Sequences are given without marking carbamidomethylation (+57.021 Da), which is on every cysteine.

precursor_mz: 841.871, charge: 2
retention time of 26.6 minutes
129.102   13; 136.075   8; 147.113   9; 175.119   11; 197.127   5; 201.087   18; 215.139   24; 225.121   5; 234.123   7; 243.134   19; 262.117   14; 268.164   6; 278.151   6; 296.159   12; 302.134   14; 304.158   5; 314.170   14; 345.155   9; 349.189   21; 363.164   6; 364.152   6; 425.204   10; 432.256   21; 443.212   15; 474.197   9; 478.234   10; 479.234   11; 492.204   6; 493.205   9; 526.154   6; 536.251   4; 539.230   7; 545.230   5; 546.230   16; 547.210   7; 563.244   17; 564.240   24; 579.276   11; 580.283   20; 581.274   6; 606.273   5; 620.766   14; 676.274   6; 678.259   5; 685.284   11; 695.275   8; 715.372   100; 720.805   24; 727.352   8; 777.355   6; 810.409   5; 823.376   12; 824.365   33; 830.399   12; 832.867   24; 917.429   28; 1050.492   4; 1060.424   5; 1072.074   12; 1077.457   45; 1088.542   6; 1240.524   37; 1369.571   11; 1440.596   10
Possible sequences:
* ELAEYCSDPADKER | 99%
Elemental formula: C69H107N19O28S; Explained intensity: 58%; Backbone bonds with an ion: 11 of 13; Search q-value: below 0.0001; Neutral mass: 1681.727 Da; Stretches of unproven order: P9-D11
Peak annotations:
136.075  imm(Y)
175.119  y1
201.087  internal-AE
215.139  a2
225.121  b2-H2O
243.134  b2
296.159  b3-H2O
304.158  y2
314.170  b3
364.152  internal-AEY
425.204  b4-H2O
432.256  y3
443.212  b4
539.230  y9++
606.273  b5
620.766  y10++
676.274  y11-H2O++
685.284  y11++
715.372  y6
720.805  y12++
777.355  y13++
830.399  y7
832.867  p-H2O++
917.429  y8
1060.424  y9-NH3
1077.457  y9
1240.524  y10
1369.571  y11
1440.596  y12

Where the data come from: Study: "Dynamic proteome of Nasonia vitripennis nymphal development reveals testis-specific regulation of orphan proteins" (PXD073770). Sample species: Nasonia vitripennis. Proteomic profiling of heads, legs and testes of Nasonia vitripennis males across four successive pupal stages (white, red-eyed white, bicolor, black nymph), with a focus on testis differentiation. Each tissue and stage was sampled as three independent pools of 64 wasps. Protein cleavage by trypsin. The instrument used was Q Exactive HF.